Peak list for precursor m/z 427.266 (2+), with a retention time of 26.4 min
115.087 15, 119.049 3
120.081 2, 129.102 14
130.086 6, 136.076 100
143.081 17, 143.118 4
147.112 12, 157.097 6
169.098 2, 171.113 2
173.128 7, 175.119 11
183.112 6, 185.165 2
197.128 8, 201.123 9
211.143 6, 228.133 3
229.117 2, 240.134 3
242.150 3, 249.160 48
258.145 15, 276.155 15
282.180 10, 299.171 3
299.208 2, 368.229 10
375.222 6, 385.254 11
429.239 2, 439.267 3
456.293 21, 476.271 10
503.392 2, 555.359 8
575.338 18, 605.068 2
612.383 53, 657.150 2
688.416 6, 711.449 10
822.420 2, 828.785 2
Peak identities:
612.383: y6
456.293: y4
143.081: b2
115.087: a2
175.119: y1
385.254: y3
282.180: internal APL
711.449: y7
368.229: y3-NH3
555.359: y5
299.171: b4
228.133: internal AVG
242.150: b3
439.267: y4-NH3
Candidates:
1. AAVGVAPLR 0.99
Mods: none
Chemical formula: C38H68N12O10
Monoisotopic mass: 852.5181 Da
Intensity explained: 36%
Bond coverage: 6 of 8
From protein: Os03g0733332 protein (OSJNBa0079G12.5, C7IZG7)
Order taken from the database: P7-L8

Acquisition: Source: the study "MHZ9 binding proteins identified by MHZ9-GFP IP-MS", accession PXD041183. Species: Oryza sativa. Sample details: material: etiolated seedlings; treatment: ethylene; dose: 10 μL/L; time: 8 h ethylene, 2-day-old seedlings; extract: GFP-Trap immunoprecipitation. Digestion enzyme: trypsin. Instrument used: Q Exactive.